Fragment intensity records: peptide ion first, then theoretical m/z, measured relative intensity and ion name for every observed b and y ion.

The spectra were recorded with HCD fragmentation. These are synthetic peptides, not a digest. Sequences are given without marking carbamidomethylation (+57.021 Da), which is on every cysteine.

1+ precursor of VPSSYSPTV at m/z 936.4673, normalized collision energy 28
<pre>
(197.128, 12) <b2+>,
(219.134, 9) <y2+>,
(284.160, 8) <b3+>,
(316.187, 73) <y3+>,
(371.193, 16) <b4+>,
(403.219, 43) <y4+>,
(534.256, 32) <b5+>,
(566.282, 4) <y5+>,
(621.288, 100) <b6+>,
(653.314, 3) <y6+>,
(718.341, 6) <b7+>,
(740.346, 2) <y7+>,
(819.388, 22) <b8+>,
(837.399, 42) <y8+>
</pre>

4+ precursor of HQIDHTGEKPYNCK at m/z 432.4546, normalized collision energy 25
<pre>
(266.125, 25) <b2+>,
(307.143, 17) <y2+>,
(316.151, 67) <b5++>,
(341.155, 83) <y5++>,
(366.675, 25) <b6++>,
(405.202, 8) <y6++>,
(411.861, 25) <y10+++>,
(421.186, 17) <y3+>,
(459.707, 17) <b8++>,
(487.898, 17) <y12+++>,
(494.236, 67) <b4+>,
(498.234, 75) <y8++>,
(523.754, 25) <b9++>,
(527.569, 25) <b13+++>,
(530.584, 17) <y13+++>,
(548.758, 100) <y9++>,
(584.250, 25) <y4+>,
(617.288, 8) <y10++>,
(631.295, 8) <b5+>,
(681.302, 58) <y5+>
</pre>

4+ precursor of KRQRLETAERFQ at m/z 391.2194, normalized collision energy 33
<pre>
(147.076, 31) <y1+>,
(271.168, 5) <b6+++>,
(285.185, 5) <b4++>,
(294.145, 10) <y2+>,
(304.851, 6) <b7+++>,
(341.727, 3) <b5++>,
(406.248, 37) <b6++>,
(423.578, 100) <b10+++>,
(450.246, 31) <y3+>,
(456.772, 42) <b7++>,
(472.600, 26) <b11+++>,
(492.291, 19) <b8++>,
(556.812, 18) <b9++>,
(579.289, 42) <y4+>,
(650.326, 6) <y5+>
</pre>

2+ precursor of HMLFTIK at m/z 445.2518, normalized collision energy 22
<pre>
(147.113, 74) <y1+>,
(260.197, 16) <y2+>,
(269.107, 71) <b2+>,
(361.245, 6) <y3+>,
(382.191, 12) <b3+>,
(508.313, 12) <y4+>,
(529.259, 11) <b4+>,
(621.397, 95) <y5+>,
(630.307, 44) <b5+>,
(743.391, 39) <b6+>,
(752.438, 100) <y6+>
</pre>